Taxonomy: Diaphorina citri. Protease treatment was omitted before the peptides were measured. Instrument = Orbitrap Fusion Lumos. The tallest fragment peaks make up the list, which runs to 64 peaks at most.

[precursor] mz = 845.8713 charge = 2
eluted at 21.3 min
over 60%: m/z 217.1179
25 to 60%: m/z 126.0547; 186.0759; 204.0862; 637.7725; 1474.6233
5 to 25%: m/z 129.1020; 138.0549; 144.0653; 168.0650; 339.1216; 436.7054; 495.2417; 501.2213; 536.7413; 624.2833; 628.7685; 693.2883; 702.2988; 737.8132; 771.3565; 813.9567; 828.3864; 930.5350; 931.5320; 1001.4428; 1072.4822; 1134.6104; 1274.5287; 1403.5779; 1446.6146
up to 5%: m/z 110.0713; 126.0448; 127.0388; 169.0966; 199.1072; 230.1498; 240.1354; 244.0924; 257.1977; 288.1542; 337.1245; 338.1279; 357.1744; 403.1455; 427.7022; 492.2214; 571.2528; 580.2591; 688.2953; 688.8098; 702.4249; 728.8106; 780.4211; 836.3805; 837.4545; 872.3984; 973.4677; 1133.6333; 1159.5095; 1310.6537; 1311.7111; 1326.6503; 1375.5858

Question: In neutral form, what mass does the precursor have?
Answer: 1689.728 Da, calculated as (m/z − 1.00728) × 2.

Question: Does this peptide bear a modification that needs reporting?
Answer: None.

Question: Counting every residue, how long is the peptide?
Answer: The peptide has 15 residues.

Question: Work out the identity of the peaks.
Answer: 110.0713: imm H; 169.0966: AP internal; 199.1072: y2-H2O; 217.1179: y2; 288.1542: y3; 403.1455: EASD internal; 427.7022: b7-H2O^2+; 436.7054: b7^2+; 492.2214: b8-H2O^2+; 495.2417: b4; 501.2213: b8^2+; 536.7413: b9^2+; 571.2528: b10-H2O^2+; 580.2591: b10^2+; 624.2833: b5; 628.7685: b11-H2O^2+; 637.7725: b11^2+; 693.2883: b12-H2O^2+; 702.2988: b12^2+; 728.8106: b13-H2O^2+; 737.8132: b13^2+; 771.3565: b6; 872.3984: b7; 1001.4428: b8; 1072.4822: b9; 1159.5095: b10; 1274.5287: b11; 1375.5858: a12; 1403.5779: b12; 1446.6146: a13; 1474.6233: b13

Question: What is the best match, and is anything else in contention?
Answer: {"RNSHEFTEASDEAPT": "very strong, 99%"}

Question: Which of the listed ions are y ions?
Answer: y2 and y3.

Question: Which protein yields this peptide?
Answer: Allergen Cr-PI (LOC103514781, A0A1S4EI64), residues 837 to 851.

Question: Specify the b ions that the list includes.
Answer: b4, b5, b6, b7, b8, b9, b10, b11, b12 and b13.